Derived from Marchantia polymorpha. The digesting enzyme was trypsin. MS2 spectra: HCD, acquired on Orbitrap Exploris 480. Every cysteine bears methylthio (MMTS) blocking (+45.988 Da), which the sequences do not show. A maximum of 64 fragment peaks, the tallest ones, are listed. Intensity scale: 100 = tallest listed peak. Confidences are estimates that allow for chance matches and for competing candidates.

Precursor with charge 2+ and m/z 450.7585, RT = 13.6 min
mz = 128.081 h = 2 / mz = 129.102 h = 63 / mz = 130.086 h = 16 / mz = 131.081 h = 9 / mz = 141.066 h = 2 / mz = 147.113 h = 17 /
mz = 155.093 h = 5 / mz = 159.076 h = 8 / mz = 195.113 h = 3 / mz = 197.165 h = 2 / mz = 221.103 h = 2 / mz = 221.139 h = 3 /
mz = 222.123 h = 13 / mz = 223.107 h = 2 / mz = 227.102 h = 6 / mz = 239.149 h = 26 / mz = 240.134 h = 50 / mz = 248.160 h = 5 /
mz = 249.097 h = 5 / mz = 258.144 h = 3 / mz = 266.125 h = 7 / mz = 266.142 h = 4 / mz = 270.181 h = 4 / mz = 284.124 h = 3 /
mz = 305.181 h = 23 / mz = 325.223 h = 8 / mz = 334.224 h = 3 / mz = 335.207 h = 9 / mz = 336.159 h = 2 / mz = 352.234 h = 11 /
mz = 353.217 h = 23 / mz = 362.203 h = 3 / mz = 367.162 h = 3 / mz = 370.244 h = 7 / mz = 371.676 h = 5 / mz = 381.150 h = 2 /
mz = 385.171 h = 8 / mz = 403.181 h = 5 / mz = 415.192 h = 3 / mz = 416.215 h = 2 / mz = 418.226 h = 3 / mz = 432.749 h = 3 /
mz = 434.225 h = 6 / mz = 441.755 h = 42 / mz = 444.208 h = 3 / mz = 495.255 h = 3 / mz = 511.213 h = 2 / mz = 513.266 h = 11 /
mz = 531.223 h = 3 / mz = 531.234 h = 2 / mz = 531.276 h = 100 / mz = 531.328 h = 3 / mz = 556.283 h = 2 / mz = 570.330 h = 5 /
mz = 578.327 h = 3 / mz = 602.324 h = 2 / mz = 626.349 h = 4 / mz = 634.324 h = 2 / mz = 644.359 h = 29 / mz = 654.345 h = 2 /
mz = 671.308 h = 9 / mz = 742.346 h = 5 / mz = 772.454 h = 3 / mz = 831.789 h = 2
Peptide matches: {"QKIPEGTK": "99%"}
PTMs: none
Share of listed intensity explained: 77%
Peaks accounted for: 147.11 is y1; 248.16 is y2; 305.18 is y3; 434.23 is y4; 531.28 is y5; 266.14 is y5 2+; 644.36 is y6; 772.45 is y7; 370.24 is b3; 129.10 is y1-H2O; 130.09 is y1-NH3; 416.22 is y4-H2O; 513.27 is y5-H2O; 626.35 is y6-H2O; 239.15 is b2-H2O; 240.13 is b2-NH3; 352.23 is b3-H2O; 353.22 is b3-NH3; 578.33 is b5-H2O; 441.76 is precursor-H2O 2+; 131.08 is int GT-CO; 141.07 is int GT-H2O; 159.08 is int GT; 227.10 is int PE; 284.12 is int PEG; 385.17 is int PEGT